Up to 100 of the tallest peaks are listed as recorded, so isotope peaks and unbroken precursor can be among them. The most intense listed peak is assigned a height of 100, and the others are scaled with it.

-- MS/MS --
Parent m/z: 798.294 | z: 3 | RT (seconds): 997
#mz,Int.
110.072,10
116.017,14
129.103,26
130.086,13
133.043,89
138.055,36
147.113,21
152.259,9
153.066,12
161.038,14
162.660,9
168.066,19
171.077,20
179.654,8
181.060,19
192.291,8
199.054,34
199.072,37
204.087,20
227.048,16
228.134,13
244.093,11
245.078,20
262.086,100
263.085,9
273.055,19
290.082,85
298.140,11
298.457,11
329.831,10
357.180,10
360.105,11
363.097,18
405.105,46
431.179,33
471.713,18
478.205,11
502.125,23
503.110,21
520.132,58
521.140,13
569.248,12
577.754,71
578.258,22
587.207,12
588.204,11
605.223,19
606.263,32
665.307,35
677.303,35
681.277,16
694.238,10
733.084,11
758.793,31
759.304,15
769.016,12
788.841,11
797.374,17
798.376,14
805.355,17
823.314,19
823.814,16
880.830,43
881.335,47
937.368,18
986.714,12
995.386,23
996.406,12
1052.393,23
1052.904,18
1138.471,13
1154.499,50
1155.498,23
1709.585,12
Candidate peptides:
1. C[+57.0215]EDDIDEC[+57.0215]SDPDHQAGC[+57.0215]NQK (very high, 99%)
Modifications: carbamidomethylation on C1, carbamidomethylation on C8 and carbamidomethylation on C17 | Chemical formula: C90H137N29O42S3 | Monoisotopic mass: 2391.8638 Da | Explained intensity: 60%
Identified fragments: 110.07 = imm(H), 129.10 = y1-H2O, 130.09 = y1-NH3, 133.04 = a1, 147.11 = y1, 245.08 = internal ED, 262.09 = a2, 290.08 = b2, 363.10 = internal C[+57.0215]SD, 405.11 = b3, 471.71 = y8²⁺, 478.21 = internal PDHQ, 502.13 = b4-H2O, 520.13 = b4, 521.14 = b4 isotope, 569.25 = y10-NH3²⁺, 577.75 = y10²⁺, 578.26 = y10²⁺ isotope, 606.26 = y5, 677.30 = y6, 758.79 = y13²⁺, 805.36 = y7, 823.31 = y14²⁺, 823.81 = y14²⁺ isotope, 880.83 = y15²⁺, 881.34 = y15²⁺ isotope, 937.37 = y16²⁺, 1052.39 = y18²⁺, 1052.90 = y18²⁺ isotope, 1154.50 = y10, 1155.50 = y10 isotope

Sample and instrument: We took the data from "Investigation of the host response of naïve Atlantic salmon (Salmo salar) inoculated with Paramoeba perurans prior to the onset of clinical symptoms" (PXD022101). organism=Salmo salar. Experimental condition: material: blood serum. Digestion of the proteins employed trypsin. Acquisition: HCD on Q Exactive.